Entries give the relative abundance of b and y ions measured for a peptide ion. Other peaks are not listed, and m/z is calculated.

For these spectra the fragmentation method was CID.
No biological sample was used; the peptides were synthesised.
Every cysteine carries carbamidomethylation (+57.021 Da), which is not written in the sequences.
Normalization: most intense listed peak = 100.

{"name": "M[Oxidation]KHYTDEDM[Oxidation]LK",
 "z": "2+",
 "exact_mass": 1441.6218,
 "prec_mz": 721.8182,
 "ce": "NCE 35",
 "data": [[260.197,3,"y2+"],[276.138,35,"b2+"],[396.671,4,"b6++"],[407.232,16,"y3+"],[413.197,6,"b3+"],[518.706,1,"b8++"],[522.259,13,"y4+"],[576.260,18,"b4+"],[584.253,59,"y9++"],[592.223,10,"b9++"],[648.300,23,"y10++"],[651.302,40,"y5+"],[677.308,17,"b5+"],[766.329,11,"y6+"],[792.334,38,"b6+"],[867.376,37,"y7+"],[921.377,11,"b7+"],[1030.440,64,"y8+"],[1036.404,23,"b8+"],[1167.499,100,"y9+"],[1183.439,4,"b9+"],[1295.594,2,"y10+"],[1296.524,6,"b10+"]]}

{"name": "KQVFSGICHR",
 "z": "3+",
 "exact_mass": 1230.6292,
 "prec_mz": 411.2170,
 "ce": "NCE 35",
 "data": [[156.593,3,"y2++"],[175.119,9,"y1+"],[236.608,22,"y3++"],[257.161,2,"b2+"],[293.150,11,"y4++"],[295.668,1,"b5++"],[312.178,20,"y2+"],[321.661,11,"y5++"],[356.229,6,"b3+"],[365.177,13,"y6++"],[380.721,3,"b7++"],[438.711,15,"y7++"],[472.209,100,"y3+"],[488.245,45,"y8++"],[503.298,6,"b4+"],[529.266,5,"b9++"],[552.274,71,"y9++"],[585.293,6,"y4+"],[590.330,3,"b5+"],[642.314,9,"y5+"],[647.351,40,"b6+"],[729.346,8,"y6+"],[760.435,8,"b7+"],[876.414,7,"y7+"],[920.466,1,"b8+"]]}

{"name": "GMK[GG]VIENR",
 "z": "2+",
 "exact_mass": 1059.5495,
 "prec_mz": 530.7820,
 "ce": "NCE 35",
 "data": [[175.119,9,"y1+"],[189.069,15,"b2+"],[289.162,31,"y2+"],[315.682,3,"y5++"],[322.183,1,"b5++"],[386.705,2,"b6++"],[418.204,4,"y3+"],[431.207,33,"b3+"],[436.751,59,"y6++"],[443.726,1,"b7++"],[502.271,38,"y7++"],[630.357,100,"y5+"],[643.360,2,"b5+"],[772.402,20,"b6+"],[872.495,7,"y6+"],[886.445,5,"b7+"]]}

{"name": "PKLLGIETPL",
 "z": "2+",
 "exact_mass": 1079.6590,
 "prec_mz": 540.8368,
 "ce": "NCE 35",
 "data": [[226.155,6,"b2+"],[229.155,90,"y2+"],[311.718,2,"b6++"],[330.202,21,"y3+"],[339.239,6,"b3+"],[376.239,2,"b7++"],[426.763,7,"b8++"],[452.323,28,"b4+"],[459.245,13,"y4+"],[475.289,10,"b9++"],[492.310,3,"y9++"],[509.345,12,"b5+"],[572.329,1,"y5+"],[622.429,75,"b6+"],[629.350,11,"y6+"],[742.435,6,"y7+"],[751.471,29,"b7+"],[852.519,100,"b8+"],[855.519,6,"y8+"],[949.572,2,"b9+"],[983.614,1,"y9+"]]}